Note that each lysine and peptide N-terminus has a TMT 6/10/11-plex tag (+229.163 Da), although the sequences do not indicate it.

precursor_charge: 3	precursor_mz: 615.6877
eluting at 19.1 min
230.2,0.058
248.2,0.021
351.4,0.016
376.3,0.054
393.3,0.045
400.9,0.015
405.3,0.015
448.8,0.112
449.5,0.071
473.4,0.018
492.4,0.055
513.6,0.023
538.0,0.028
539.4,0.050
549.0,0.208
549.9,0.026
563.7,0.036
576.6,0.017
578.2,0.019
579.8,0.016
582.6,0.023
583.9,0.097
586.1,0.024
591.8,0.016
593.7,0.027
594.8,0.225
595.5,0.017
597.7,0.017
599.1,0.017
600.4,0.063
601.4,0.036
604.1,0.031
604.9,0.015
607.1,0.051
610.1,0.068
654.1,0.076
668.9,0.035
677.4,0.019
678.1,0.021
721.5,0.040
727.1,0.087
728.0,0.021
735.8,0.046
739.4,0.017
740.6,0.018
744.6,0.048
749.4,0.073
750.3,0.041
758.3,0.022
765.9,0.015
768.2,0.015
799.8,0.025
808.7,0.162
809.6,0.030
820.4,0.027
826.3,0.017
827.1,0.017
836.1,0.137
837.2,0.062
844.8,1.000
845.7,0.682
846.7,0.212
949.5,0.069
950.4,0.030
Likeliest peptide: M[Dioxidation]VQEAEKYK (confidence 90%)
PTMs: dioxidation on M1
Monoisotopic mass: 1844.0322 Da
Bonds covered: 7 of 8
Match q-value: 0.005
Order not fixed by the main ion series: Q3-E4
Peaks accounted for: 376.3 y1 | 393.3 b1 | 448.8 y3++ | 492.4 b2 | 513.6 y4++ | 539.4 y2 | 549.0 y5++ | 727.1 y8++ | 749.4 b4 | 750.3 b4 M+1 | 820.4 b5 | 949.5 b6 | 950.4 b6 M+1

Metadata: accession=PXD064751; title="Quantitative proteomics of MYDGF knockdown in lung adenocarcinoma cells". Source organism: Homo sapiens. The digesting enzyme was trypsin. Fragmentation by CID; spectra measured on Orbitrap Fusion Lumos. The fragment scans are low resolution (about ±0.5 m/z).